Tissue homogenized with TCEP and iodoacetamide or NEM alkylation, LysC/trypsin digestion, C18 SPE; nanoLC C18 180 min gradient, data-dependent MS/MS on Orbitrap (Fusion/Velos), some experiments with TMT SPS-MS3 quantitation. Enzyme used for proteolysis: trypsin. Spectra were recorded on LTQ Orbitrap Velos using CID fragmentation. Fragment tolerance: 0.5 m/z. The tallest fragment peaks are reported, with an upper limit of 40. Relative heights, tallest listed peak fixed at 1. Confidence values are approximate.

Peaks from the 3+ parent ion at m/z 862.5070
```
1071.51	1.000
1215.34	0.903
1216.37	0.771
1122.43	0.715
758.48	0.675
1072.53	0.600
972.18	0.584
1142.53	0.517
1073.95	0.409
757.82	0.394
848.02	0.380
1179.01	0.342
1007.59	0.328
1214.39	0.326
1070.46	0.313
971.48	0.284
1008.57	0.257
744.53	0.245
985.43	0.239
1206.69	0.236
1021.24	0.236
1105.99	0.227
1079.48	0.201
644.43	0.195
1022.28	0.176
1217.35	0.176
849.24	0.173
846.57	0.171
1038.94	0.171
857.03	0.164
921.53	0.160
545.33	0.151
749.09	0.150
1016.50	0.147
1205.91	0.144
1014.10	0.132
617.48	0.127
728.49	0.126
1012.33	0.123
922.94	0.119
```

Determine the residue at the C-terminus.
Lysine [K].

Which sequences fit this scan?
[TMT6plex]-LTTVC[Nethylmaleimide]PTSK[TMT6plex]PQTQGLAK[TMT6plex]
Reliability: 0.99

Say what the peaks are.
b3+ = 545.33; y4+ = 617.48; b4+ = 644.43; b9++ = 757.82; y10++ = 758.48; y6+ = 846.57; y13++ = 971.48; b13++ = 985.43; y14++ = 1021.24; b7+ = 1070.46; y8+ or y15++ = 1071.51; b16++ = 1105.99; y16++ = 1122.43